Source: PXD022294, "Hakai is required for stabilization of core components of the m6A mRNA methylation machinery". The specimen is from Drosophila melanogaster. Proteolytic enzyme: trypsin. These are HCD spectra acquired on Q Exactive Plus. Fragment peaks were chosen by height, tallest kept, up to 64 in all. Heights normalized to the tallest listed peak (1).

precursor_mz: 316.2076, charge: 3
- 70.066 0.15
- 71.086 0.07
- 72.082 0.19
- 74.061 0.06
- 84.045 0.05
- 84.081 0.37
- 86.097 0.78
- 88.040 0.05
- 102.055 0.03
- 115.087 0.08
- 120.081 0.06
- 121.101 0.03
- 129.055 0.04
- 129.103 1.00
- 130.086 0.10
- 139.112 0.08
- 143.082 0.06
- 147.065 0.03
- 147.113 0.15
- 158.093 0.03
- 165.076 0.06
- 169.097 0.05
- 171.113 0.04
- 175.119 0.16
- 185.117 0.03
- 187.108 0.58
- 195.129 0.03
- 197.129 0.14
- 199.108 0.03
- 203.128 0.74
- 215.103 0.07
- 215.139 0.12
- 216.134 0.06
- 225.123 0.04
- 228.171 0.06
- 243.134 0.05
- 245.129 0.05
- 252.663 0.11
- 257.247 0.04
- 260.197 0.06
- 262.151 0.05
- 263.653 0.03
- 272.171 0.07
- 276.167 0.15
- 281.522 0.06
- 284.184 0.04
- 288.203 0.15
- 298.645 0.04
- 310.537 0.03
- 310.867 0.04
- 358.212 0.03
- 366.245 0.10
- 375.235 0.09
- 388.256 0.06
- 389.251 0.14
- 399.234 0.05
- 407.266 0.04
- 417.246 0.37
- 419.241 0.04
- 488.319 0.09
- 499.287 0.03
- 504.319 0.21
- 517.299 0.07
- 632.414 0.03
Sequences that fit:
* SKVKPFLK - very strong, 99%
PTMs: none
Bonds covered: 6 of 7
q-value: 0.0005
Precursor neutral mass: 945.601 Da
Order taken from the database: S1-K2
Explained peaks: y1-H2O (129.103) | L/I immonium (86.097) | K-NH3 immonium (84.081) | y4 (504.319) | V immonium (72.082) | y1 (147.113) | P immonium (70.066) | y4^2+ (252.663) | y1-NH3 (130.086) | y6^2+ (366.245) | b2 (216.134) | y1^2+ (74.061) | F immonium (120.081) | y2 (260.197) | y3 (407.266) | b2-NH3 (199.108) | int(PFL) (358.212) | y5 (632.414)